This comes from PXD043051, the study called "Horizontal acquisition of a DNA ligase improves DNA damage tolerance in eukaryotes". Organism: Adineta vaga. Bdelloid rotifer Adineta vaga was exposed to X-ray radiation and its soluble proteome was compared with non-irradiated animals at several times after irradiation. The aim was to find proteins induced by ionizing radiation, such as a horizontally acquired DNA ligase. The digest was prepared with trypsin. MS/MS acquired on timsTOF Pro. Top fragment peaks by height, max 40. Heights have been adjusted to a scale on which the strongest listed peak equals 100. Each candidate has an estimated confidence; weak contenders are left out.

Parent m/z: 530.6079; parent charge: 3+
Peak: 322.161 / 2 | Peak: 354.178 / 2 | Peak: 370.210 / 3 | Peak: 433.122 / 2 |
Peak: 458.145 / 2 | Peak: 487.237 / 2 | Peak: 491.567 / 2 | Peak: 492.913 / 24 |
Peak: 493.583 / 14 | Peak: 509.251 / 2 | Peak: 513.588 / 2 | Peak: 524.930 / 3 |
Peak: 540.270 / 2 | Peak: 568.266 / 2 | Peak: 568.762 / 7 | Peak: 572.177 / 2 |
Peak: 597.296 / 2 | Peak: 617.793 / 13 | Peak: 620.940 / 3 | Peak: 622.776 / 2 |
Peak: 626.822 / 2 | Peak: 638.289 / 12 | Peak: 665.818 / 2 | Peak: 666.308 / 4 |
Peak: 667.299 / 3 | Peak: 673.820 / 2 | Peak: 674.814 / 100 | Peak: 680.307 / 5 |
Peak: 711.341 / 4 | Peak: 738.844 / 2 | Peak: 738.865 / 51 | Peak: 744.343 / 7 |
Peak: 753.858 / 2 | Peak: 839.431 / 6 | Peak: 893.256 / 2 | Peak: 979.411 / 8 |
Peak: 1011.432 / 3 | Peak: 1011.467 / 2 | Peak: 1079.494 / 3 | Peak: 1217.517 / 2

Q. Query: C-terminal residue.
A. R = arginine.

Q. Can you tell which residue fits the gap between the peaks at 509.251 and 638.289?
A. The residue mass of glutamate (E) is 129.043, which matches the gap of 129.038.

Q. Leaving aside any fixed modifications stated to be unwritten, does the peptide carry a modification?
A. None to report.

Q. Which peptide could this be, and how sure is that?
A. IKNVRPEDEGNYR [0.99]

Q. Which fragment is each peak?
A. 492.913 y12+++; 509.251 y4; 524.930 p-NH3+++; 568.266 y9++; 617.793 y10++; 626.822 b11++; 638.289 y5; 665.818 y11-H2O++; 666.308 y11-NH3++; 674.814 y11++; 738.865 y12++; 979.411 y8